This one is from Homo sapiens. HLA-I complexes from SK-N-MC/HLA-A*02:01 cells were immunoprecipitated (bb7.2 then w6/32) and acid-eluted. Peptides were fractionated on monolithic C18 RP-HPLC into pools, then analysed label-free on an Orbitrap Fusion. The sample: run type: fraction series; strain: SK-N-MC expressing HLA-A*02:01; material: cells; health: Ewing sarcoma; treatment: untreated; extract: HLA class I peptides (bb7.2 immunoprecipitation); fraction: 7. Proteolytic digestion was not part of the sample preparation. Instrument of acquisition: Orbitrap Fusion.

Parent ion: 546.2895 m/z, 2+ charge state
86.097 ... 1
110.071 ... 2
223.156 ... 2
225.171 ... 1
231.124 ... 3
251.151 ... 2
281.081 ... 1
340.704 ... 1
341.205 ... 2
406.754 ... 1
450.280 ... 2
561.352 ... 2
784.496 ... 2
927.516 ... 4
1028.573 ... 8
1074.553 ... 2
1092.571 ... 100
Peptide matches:
1. RLYKHLDM[Oxidation] | 0.90
Modified residues: oxidation on M8
Formula: C48H78N14O13S
Intensity explained: 6%
Bonds covered: 2 of 7
Protein's organism: Homo sapiens
Residues whose order the peaks leave open: R1-K4, H5-L6, D7-M8
Fragment ions: 86.10 (imm. L/I), 110.07 (imm. H), 281.08 (y2+), 340.70 (b5-H2O++), 561.35 (b4+)